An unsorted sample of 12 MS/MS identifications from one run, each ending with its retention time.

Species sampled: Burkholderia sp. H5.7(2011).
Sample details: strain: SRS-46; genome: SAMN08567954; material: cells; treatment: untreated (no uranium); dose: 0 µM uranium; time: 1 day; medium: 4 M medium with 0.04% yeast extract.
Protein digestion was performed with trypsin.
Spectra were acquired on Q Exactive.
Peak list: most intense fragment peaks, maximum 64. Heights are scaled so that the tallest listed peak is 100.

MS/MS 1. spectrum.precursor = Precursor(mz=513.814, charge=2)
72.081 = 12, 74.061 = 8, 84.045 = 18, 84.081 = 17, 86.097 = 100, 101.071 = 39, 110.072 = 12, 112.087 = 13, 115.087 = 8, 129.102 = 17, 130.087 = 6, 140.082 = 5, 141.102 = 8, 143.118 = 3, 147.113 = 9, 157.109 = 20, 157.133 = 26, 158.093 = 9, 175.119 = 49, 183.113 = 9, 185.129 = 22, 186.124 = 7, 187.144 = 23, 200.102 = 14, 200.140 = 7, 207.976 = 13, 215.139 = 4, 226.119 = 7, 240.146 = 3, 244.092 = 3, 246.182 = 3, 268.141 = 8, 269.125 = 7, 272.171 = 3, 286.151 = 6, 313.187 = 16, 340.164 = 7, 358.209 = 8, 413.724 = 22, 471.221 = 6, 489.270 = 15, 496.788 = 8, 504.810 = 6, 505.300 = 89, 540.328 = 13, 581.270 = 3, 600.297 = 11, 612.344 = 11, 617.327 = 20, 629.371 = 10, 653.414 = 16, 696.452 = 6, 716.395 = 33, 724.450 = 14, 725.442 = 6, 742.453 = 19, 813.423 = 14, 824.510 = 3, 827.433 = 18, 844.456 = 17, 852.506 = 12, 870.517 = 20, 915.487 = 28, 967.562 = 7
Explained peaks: 175.12 y1 +R, 629.37 y6, 742.45 y7 +L, 870.52 y8 +Q, 540.33 b5, 653.41 b6 +L, 724.45 b7 +A, 852.51 b8 +Q, 157.11 y1-H2O, 158.09 y1-NH3, 286.15 y2-NH3, 612.34 y6-NH3, 725.44 y7-NH3, 268.14 b2-NH3, 696.45 a7, 824.51 a8, 504.81 parent-H2O++, 505.30 parent-NH3++, 84.05 Q-NH3 immonium, 86.10 L/I immonium, 101.07 Q immonium, 112.09 R-NH3 immonium
Interpretation: RQLAALAQR
P(correct): 99%
Runners-up: none
Probably co-isolated: IAQVQDQVK (2+, m/z 514.79): 147.11 y1, 185.13 b2, 246.18 y2, 313.19 b3, 489.27 y4, 617.33 y5, 716.40 y6, 844.46 y7, 915.49 y8
RT (min): 22.5

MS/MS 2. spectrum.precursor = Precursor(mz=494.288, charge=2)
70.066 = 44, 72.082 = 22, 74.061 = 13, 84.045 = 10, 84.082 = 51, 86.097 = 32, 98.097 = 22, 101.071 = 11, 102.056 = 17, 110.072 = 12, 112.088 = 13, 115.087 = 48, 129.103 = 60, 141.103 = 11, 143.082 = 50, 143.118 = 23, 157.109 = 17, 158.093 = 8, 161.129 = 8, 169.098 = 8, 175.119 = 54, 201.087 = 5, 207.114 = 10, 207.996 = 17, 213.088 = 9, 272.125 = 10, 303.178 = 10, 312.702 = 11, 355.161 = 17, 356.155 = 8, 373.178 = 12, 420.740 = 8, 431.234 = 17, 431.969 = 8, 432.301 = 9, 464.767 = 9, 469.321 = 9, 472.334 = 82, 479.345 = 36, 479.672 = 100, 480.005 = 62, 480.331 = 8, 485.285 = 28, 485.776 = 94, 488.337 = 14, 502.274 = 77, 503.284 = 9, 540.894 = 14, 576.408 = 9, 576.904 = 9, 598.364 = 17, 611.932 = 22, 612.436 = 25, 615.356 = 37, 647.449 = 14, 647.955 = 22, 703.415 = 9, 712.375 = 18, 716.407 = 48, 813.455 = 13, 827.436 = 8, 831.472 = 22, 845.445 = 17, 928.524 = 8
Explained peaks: 175.12 y1 +R, 303.18 y2 +Q, 503.28 y4 +IS, 703.42 y6 +SI, 831.47 y7 +Q, 485.29 b4, 598.36 b5 +I, 813.46 b7 +SQ, 157.11 y1-H2O, 158.09 y1-NH3, 373.18 y3-NH3, 485.78 parent-NH3++, 84.05 Q-NH3 immonium, 86.10 L/I immonium, 101.07 Q immonium, 112.09 R-NH3 immonium
Interpretation: RQSIISQR
P(correct): 99%
Runners-up: none
RT (min): 19.5

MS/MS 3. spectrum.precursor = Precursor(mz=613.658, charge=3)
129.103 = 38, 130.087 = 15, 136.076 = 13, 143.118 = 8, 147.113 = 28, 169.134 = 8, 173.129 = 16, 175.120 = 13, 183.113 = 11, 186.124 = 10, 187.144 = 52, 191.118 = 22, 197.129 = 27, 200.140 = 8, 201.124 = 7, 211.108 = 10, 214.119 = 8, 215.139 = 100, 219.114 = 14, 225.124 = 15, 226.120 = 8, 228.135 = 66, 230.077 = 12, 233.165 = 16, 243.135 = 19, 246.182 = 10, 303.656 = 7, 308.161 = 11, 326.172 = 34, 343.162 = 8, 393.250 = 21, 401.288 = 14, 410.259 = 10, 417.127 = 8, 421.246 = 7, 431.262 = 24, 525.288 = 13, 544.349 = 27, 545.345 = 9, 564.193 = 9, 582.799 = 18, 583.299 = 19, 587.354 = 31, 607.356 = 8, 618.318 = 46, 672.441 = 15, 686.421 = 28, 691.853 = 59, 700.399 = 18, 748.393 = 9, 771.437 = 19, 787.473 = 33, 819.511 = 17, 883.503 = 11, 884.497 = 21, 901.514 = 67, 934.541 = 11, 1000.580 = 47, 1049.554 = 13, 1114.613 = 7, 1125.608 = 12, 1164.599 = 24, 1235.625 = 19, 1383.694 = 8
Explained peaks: 147.11 y1 +K, 246.18 y2 +V, 431.26 y4 +GQ, 544.35 y5 +L, 672.44 y6 +K, 819.51 y7 +F, 410.26 y7++, 934.54 y8 +D, 525.29 y9++ +D, 1164.60 y10 +D, 582.80 y10++, 1235.63 y11 +A, 618.32 y11++, 691.85 y12++ +F, 748.39 y13++ +L, 243.14 b2 +EL, 129.10 y1-H2O, 130.09 y1-NH3, 225.12 b2-H2O, 326.17 b3-H2O, 215.14 a2, 191.12 internal FA-CO, 200.14 internal QV-CO, 219.11 internal FA, 228.14 internal QV, 417.13 internal ADDD, 583.30 y10++ M+1
Interpretation: ELTLFADDDFKLGQVK
P(correct): 99%
Runners-up: none
RT (min): 47.0

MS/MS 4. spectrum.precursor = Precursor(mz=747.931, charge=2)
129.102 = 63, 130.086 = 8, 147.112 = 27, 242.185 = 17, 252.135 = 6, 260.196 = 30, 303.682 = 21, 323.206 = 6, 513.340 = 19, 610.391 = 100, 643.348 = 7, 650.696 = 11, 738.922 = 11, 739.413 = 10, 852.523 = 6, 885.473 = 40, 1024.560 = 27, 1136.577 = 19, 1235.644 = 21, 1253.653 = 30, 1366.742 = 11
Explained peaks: 147.11 y1 +K, 260.20 y2 +L, 513.34 y5 +PGV, 610.39 y6 +P, 852.52 y8 +EL, 1024.56 y10 +GD, 1253.65 y12 +TQ, 1366.74 y13 +L, 242.19 b2 +KL, 643.35 b6, 885.47 b8 +EL, 1136.58 b11 +PPG, 1235.64 b12 +V, 129.10 y1-H2O, 130.09 y1-NH3, 738.92 parent-H2O++, 739.41 parent-NH3++, 252.14 internal PPG
Interpretation: KLTQGDELPPGVLK
P(correct): 99%
Runners-up: none
RT (min): 35.9

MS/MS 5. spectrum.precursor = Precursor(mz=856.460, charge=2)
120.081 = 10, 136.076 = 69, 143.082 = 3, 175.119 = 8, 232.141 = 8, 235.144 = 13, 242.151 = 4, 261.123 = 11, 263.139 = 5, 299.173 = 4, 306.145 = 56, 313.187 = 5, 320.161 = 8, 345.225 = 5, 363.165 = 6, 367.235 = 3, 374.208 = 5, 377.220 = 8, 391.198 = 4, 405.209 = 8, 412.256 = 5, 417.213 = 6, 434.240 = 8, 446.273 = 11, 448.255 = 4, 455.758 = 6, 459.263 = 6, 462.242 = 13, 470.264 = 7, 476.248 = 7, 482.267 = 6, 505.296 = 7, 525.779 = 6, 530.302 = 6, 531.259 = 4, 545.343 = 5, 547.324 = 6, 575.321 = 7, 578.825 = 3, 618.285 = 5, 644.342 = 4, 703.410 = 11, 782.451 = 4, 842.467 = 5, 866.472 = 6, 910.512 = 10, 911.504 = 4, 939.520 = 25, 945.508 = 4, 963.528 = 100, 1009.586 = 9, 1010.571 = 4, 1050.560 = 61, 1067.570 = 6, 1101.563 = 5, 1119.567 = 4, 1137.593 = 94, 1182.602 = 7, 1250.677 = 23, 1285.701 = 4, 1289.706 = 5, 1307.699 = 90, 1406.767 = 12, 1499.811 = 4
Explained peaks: 175.12 y1 +R, 232.14 y2 +G, 345.23 y3 +L, 446.27 y4 +T, 545.34 y5 +V, 703.41 y7 +GT, 866.47 y8 +Y, 963.53 y9 +P, 482.27 y9++, 1050.56 y10 +S, 525.78 y10++, 1137.59 y11 +S, 1250.68 y12 +L, 1307.70 y13 +G, 1406.77 y14 +V, 143.08 b2 +AA, 306.15 b3 +Y, 575.32 b6 +VGL, 945.51 y9-H2O, 644.34 b7-H2O, 547.32 a6, 235.14 internal YV-CO, 261.12 internal PY, 263.14 internal YV, 320.16 internal YVG, 391.20 internal AYVG, 136.08 Y immonium
Interpretation: AAYVGLSSPYGTVTLGR
P(correct): 99%
Runners-up: none
RT (min): 44.3

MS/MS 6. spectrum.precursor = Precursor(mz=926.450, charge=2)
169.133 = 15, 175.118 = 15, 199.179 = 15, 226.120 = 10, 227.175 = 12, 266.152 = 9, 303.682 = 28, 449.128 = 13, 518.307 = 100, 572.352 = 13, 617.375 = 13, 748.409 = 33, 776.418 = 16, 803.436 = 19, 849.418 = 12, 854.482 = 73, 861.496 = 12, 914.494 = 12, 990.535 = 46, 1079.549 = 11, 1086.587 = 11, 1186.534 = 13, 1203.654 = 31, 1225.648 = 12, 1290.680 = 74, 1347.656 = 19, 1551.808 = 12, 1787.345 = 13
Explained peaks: 175.12 y1 +R, 518.31 y4 +PFV, 617.38 y5 +V, 748.41 y6 +M, 861.50 y7 +I, 990.54 y8 +E, 1203.65 y10 +NV, 1290.68 y11 +S, 449.13 b4
Interpretation: DEM(ox)GLSNVEIMVPFVR
P(correct): 99%
Runners-up: none
Probably co-isolated: IGFSTGPNFESSGGIQVR (2+, m/z 926.96): 572.35 y5, 803.44 y8, 1079.55 y10, 1347.66 y13
RT (min): 53.2

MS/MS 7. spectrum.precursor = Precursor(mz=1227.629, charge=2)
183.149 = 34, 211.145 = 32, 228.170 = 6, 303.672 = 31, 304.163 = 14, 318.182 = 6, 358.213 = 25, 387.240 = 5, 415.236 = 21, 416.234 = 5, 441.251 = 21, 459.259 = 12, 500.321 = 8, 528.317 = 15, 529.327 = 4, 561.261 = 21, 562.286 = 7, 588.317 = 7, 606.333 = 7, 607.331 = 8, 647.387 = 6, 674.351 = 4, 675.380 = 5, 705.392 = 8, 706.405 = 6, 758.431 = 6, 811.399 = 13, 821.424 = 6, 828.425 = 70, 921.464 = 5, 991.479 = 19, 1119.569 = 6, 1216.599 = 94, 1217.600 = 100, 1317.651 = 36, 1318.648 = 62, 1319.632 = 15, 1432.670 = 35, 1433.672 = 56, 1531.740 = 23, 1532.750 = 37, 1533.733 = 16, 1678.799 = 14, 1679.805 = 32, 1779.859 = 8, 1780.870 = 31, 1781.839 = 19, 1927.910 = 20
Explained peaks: 304.16 y2 +ER, 561.26 y5 +GAE, 674.35 y6 +I, 828.43 y8 +PG, 991.48 y9 +Y, 1216.60 y12 +PGA, 1317.65 y13 +T, 1432.67 y14 +D, 1531.74 y15 +V, 1678.80 y16 +F, 1779.86 y17 +T, 318.18 b3 +FGL, 415.24 b4 +P, 528.32 b5 +I, 675.38 b6 +F, 1780.87 b17, 811.40 y8-NH3, 758.43 b7-H2O, 1119.57 b10-H2O, 387.24 a4, 500.32 a5, 183.15 internal LP-CO, 211.15 internal LP, 358.21 internal PIF, 459.26 internal PIFT, 606.33 internal PIFTF, 1217.60 y12 M+1, 1433.67 y14 M+1, 1532.75 y15 M+1
Interpretation: FGLPIFTFVDTPGAYPGIGAEER
P(correct): 99%
Runners-up: none
RT (min): 57.0

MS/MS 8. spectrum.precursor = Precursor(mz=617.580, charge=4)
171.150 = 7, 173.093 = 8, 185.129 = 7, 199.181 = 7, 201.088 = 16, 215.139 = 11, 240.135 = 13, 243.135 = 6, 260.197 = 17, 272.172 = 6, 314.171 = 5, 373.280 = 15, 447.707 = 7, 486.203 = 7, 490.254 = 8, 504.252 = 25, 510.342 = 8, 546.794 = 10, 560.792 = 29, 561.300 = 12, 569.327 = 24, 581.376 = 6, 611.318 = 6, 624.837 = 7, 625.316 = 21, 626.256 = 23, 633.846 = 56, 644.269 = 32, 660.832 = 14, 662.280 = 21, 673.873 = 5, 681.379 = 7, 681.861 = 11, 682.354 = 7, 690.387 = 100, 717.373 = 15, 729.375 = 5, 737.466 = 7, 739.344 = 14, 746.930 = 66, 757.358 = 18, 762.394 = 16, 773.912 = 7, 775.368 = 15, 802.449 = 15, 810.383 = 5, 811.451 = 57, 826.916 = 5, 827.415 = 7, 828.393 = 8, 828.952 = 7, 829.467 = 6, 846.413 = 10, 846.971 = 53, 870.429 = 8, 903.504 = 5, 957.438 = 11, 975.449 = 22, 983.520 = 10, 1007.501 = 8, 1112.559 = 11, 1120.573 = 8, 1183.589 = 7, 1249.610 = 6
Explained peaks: 260.20 y2 +LK, 373.28 y3 +L, 510.34 y4 +H, 581.38 y5 +A, 737.47 y7 +GV, 569.33 y10++ +ERD, 633.85 y11++ +E, 690.39 y12++ +L, 746.93 y13++ +L, 811.45 y14++ +E, 846.97 y15++ +A, 903.50 y16++ +L, 662.28 b6, 775.37 b7 +L, 846.41 b8 +A, 975.45 b9 +E, 624.84 y11-H2O++, 681.38 y12-H2O++, 802.45 y14-H2O++, 240.14 b2-H2O, 486.20 b4-H2O, 644.27 b6-H2O, 757.36 b7-H2O, 828.39 b8-H2O, 957.44 b9-H2O, 1183.59 b11-H2O, 173.09 internal AE-CO, 185.13 internal LA, 201.09 internal AE, 215.14 internal TL, 243.14 internal EL, 314.17 internal LAE
Interpretation: EKMDGTLAELLEERDGVAHLLK
P(correct): 99%
Runners-up: none
RT (min): 49.2

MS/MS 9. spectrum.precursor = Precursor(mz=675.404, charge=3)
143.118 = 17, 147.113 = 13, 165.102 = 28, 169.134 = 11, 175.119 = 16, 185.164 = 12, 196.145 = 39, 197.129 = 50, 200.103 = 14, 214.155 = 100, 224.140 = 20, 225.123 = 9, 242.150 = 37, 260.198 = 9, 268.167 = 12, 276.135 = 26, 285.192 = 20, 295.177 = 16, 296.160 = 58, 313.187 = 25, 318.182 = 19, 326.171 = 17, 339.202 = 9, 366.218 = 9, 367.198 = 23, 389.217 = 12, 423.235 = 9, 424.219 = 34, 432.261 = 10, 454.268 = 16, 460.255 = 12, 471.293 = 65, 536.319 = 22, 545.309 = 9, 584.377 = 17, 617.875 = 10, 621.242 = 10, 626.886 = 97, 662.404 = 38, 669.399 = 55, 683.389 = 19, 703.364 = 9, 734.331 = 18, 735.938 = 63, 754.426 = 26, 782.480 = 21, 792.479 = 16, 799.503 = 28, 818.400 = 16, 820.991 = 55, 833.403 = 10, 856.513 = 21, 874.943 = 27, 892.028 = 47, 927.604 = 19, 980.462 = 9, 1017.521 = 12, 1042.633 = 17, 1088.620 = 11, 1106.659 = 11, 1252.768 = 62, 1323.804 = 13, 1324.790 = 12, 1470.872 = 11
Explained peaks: 147.11 y1 +K, 260.20 y2 +L, 471.29 y4 +PN, 584.38 y5 +L, 799.50 y7 +SK, 927.60 y8 +K, 1042.63 y9 +D, 1252.77 y11 +PL, 626.89 y11++, 1323.80 y12 +A, 662.40 y12++, 1470.87 y13 +F, 735.94 y13++, 792.48 y14++ +I, 820.99 y15++ +G, 856.51 y16++ +A, 892.03 y17++ +A, 242.15 b2 +QI, 313.19 b3 +A, 454.27 y4-NH3, 782.48 y7-NH3, 617.88 y11-H2O++, 224.14 b2-H2O, 225.12 b2-NH3, 295.18 b3-H2O, 296.16 b3-NH3, 366.22 b4-H2O, 367.20 b4-NH3, 423.24 b5-H2O, 424.22 b5-NH3, 536.32 b6-H2O, 683.39 b7-H2O, 754.43 b8-H2O, 214.16 a2, 285.19 a3, 669.40 parent-H2O+++, 200.10 internal AAG, 318.18 internal GIF, 326.17 internal PLD, 389.22 internal AGIF
Interpretation: QIAAGIFAPLDKSKLPNLK
P(correct): 99%
Runners-up: none
RT (min): 43.2

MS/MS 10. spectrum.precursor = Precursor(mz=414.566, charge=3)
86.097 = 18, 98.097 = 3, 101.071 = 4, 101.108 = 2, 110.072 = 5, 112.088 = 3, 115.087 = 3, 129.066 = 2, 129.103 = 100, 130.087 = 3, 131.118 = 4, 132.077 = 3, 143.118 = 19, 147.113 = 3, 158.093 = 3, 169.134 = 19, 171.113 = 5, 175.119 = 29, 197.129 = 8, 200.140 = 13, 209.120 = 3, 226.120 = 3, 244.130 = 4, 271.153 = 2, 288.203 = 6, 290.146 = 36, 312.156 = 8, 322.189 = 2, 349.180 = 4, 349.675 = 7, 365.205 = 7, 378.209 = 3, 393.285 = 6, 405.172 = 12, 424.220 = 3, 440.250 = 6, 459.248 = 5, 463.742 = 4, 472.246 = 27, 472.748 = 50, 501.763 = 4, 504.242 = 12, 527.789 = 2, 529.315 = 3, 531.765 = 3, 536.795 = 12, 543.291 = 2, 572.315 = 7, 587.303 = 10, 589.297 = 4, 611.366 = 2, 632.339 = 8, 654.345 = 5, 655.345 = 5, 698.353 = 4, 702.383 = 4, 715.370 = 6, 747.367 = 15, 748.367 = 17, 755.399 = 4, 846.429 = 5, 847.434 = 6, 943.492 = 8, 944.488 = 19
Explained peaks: 175.12 y1 +R, 290.15 y2 +D, 405.17 y3 +D, 504.24 y4 +V, 632.34 y5 +K, 747.37 y6 +D, 846.43 y7 +V, 943.49 y8 +P, 472.25 y8++, 171.11 b2 +VA, 158.09 y1-NH3, 143.12 a2, 312.16 internal PVD, 440.25 internal KPVD, 654.35 internal PVDKVD, 101.11 K immonium, 112.09 R-NH3 immonium
Interpretation: VAKPVDKVDDR
P(correct): 99%
Runners-up: none
RT (min): 18.1

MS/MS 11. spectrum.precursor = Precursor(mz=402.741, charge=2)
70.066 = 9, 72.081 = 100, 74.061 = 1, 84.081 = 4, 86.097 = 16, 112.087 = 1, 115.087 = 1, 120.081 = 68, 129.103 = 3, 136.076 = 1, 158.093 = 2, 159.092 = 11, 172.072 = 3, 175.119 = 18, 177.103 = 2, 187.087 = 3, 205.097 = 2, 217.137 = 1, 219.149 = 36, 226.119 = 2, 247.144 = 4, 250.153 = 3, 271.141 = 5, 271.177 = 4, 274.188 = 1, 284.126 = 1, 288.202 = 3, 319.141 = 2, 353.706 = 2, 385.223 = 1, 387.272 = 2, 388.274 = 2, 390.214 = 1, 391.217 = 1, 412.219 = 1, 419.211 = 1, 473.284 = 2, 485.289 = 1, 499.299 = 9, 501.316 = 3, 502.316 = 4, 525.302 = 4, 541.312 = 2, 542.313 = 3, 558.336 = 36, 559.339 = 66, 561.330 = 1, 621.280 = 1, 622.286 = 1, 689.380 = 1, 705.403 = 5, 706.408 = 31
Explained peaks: 175.12 y1 +R, 288.20 y2 +L, 387.27 y3 +V, 501.32 y4 +N, 558.34 y5 +G, 705.40 y6 +F, 247.14 b2 +VF, 158.09 y1-NH3, 271.18 y2-NH3, 541.31 y5-NH3, 219.15 a2, 172.07 internal GN, 177.10 internal FG-CO, 205.10 internal FG, 271.14 internal GNV, 319.14 internal FGN, 72.08 V immonium, 86.10 L/I immonium, 112.09 R-NH3 immonium, 120.08 F immonium
Interpretation: VFGNVLR
P(correct): 99%
Runners-up: none
RT (min): 31.5

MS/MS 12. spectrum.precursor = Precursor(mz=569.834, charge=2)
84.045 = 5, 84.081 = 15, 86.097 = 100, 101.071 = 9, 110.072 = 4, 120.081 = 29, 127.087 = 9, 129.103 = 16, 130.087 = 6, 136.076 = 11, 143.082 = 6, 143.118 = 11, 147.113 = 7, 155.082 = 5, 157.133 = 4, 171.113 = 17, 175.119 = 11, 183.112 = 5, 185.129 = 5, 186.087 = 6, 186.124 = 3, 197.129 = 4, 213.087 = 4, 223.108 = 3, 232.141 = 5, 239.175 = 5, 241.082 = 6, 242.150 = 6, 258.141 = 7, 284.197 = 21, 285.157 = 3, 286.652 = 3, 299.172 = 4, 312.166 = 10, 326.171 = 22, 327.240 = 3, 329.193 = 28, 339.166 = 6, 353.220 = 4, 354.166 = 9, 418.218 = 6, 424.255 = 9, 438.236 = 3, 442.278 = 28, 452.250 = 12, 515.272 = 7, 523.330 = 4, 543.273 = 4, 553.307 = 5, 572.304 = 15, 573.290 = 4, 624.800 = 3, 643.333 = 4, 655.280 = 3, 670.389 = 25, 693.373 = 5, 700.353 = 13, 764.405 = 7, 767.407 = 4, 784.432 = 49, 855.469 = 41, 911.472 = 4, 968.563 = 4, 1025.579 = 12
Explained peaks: 175.12 y1 +R, 232.14 y2 +G, 329.19 y3 +P, 442.28 y4 +L, 670.39 y6 +VE, 784.43 y7 +N, 855.47 y8 +A, 1025.58 y10 +GL, 171.11 b2 +LG, 284.20 b3 +L, 312.17 y3-NH3, 553.31 y5-H2O, 767.41 y7-NH3, 452.25 b5-NH3, 143.12 a2, 127.09 internal PG-CO, 155.08 internal PG, 157.13 internal LA-CO, 185.13 internal LA, 186.09 internal AN, 242.15 internal GLA, 285.16 internal ANV, 299.17 internal LAN, 84.05 E-H2O immonium, 86.10 L/I immonium
Interpretation: LGLANVELPGR
P(correct): 99%
Runners-up: none
RT (min): 40.0